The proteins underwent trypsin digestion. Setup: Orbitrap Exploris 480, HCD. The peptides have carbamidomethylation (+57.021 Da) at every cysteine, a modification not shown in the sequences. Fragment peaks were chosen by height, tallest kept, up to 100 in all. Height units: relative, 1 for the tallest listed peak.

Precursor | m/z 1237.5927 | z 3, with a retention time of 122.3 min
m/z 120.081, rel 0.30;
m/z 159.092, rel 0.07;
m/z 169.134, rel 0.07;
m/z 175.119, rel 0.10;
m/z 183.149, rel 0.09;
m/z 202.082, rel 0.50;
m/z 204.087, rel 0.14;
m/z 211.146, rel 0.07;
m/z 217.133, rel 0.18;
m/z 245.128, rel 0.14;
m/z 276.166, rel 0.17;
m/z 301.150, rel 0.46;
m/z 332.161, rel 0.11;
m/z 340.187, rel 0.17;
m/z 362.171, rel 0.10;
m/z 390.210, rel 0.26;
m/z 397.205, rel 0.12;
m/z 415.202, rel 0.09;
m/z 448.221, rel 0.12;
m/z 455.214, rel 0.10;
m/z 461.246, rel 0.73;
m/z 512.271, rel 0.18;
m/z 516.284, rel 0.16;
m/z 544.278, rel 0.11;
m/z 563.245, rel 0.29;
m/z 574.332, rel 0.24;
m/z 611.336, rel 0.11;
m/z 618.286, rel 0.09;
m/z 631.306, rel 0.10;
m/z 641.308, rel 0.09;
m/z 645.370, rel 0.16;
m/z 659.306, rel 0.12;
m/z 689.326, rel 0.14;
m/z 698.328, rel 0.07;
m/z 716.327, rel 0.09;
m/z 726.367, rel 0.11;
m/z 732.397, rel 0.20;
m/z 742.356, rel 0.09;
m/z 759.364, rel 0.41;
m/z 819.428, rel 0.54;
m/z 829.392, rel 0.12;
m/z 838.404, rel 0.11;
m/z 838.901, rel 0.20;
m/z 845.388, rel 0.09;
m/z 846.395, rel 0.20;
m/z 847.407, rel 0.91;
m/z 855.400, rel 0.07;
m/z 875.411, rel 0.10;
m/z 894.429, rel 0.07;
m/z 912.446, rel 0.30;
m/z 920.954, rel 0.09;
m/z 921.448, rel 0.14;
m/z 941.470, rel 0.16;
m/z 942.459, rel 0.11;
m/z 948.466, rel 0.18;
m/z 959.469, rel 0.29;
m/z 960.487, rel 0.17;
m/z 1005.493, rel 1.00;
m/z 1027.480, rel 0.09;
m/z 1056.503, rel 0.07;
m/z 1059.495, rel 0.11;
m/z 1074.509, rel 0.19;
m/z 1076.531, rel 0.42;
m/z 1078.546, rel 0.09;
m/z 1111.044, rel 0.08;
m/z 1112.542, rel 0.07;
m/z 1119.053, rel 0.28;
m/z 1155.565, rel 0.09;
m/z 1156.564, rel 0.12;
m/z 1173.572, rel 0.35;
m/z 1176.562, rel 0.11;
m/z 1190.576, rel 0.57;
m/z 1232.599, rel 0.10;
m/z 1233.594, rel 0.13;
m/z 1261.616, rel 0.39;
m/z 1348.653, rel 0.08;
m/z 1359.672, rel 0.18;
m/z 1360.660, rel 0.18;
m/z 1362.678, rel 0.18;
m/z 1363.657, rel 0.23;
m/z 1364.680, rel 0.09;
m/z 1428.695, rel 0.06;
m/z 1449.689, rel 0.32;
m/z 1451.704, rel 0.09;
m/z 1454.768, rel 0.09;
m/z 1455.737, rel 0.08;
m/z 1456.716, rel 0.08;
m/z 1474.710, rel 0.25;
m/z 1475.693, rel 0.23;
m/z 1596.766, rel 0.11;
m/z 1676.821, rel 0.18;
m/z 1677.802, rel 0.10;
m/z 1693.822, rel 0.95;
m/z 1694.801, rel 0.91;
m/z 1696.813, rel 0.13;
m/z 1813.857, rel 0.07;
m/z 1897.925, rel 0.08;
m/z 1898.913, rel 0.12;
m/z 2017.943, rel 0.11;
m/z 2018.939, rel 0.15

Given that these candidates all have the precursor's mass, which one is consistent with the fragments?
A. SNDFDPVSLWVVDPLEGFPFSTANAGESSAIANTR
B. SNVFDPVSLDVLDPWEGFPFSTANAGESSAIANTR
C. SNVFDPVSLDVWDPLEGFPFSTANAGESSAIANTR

C, sequence SNVFDPVSLDVWDPLEGFPFSTANAGESSAIANTR. Totals of matched b and y ions: 28 for A, 33 for B and 36 for C.

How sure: firm
Annotated peaks: y_10 at 1005.493; y_17 at 1693.822; y_17^2 at 847.407; y_4 at 461.246; y_12 at 1190.576; y_8 at 819.428; b_2 at 202.082; b_3 at 301.150; y_11 at 1076.531; b_7 at 759.364; y_13 at 1261.616; b_11 at 1173.572; y_15 at 1449.689; y_18-NH3^2 at 912.446; imm. F at 120.081; b_9 at 959.469; b_5 at 563.245; y_22^2 at 1119.053; y_3 at 390.210; b_13 at 1474.710; y_5 at 574.332; b_8 at 846.395; y_7 at 732.397; y_17-NH3^2 at 838.901; b_10 at 1074.509; internal-PVSLD at 512.271; y_14 at 1362.678; b_12 at 1359.672; internal-FP-CO at 217.133; y_9 at 948.466; y_2 at 276.166; internal-PLE at 340.187; y_6 at 645.370; b_9-H2O at 941.470; b_18 isotope at 2018.939; internal-FP at 245.128; y_18^2 isotope at 921.448; y_32-H2O^2 at 1696.813; b_4 at 448.221; b_11-NH3 at 1156.564; internal-PLEG at 397.205; y_19 isotope at 1898.913; internal-PFS at 332.161; y_23^2 at 1176.562; internal-PLEGF at 544.278; y_16 at 1596.766; y_17-H2O^2 at 838.404; b_18 at 2017.943; internal-PVSLDV at 611.336; y_11-NH3 at 1059.495; b_9-NH3 at 942.459; y_1 at 175.119; y_13^2 at 631.306; internal-VFD at 362.171; internal-DPLE at 455.214; y_18^2 at 920.954; internal-PL-CO at 183.149; internal-PFSTAN at 618.286; b_11-H2O at 1155.565; y_19 at 1897.925; internal-PL at 211.146; imm. W at 159.092; b_10-H2O at 1056.503; b_16 at 1813.857